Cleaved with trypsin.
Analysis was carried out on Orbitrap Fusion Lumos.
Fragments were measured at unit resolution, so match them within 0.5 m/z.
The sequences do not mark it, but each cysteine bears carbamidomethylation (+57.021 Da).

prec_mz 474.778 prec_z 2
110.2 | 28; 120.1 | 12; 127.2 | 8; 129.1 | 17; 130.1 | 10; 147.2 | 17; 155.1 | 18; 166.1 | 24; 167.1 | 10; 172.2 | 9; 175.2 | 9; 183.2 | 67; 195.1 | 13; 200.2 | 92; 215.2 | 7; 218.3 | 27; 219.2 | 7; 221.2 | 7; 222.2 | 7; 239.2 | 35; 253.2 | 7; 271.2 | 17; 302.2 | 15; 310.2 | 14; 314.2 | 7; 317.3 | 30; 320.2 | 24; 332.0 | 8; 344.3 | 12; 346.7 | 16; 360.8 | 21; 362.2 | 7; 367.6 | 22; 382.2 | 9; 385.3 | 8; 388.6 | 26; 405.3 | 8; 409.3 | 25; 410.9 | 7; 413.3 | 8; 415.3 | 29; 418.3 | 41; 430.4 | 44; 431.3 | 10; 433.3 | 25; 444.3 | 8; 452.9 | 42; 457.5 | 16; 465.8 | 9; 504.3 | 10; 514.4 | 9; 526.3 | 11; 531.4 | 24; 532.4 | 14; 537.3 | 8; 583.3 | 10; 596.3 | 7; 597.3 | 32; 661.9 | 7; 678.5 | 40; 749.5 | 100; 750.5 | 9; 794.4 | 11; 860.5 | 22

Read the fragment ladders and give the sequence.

With a charge of 2+, the precursor at m/z 474.778 amounts to 947.541 Da as a neutral molecule.

y ladder (C-terminus first), start = water + proton (19.018):
y1 147.2: +128.2 = K/Q
y2 218.3: +71.1 = A
y3 317.3: +99.0 = V
y4 430.4: +113.1 = L/I
y5 531.4: +101.0 = T
y6 678.5: +147.1 = F
y7 749.5: +71.0 = A
Last y -> MH+ (whole peptide): 199.0 = possibly A + K/Q

From a start of one proton (1.007), the b ions read from the N-terminal end:
b2 200.2: +199.2 = possibly A + K/Q
b3 271.2: +71.0 = A
b4 418.3: +147.1 = F

Partial sequence: {199.2}AFTLVA(K/Q). Any L could be I.

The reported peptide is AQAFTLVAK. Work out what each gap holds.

199.2 Da is AQ, whose residues add up to 199.096.
Peptide mass: 947.544 Da (calculated).

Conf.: 99%
Explained peaks: 147.2 [y(1)] | 218.3 [y(2)] | 317.3 [y(3)] | 430.4 [y(4)] | 531.4 [y(5)] | 678.5 [y(6)] | 749.5 [y(7)] | 200.2 [b(2)] | 271.2 [b(3)] | 418.3 [b(4)] | 129.1 [y(1)-H2O] | 413.3 [y(4)-NH3] | 514.4 [y(5)-NH3] | 860.5 [y(8)-NH3] | 183.2 [b(2)-NH3] | 253.2 [b(3)-H2O] | 172.2 [a(2)] | 465.8 [precursor-H2O^2+] | 120.1 [immonium F] | 431.3 [y(4) isotope] | 750.5 [y(7) isotope]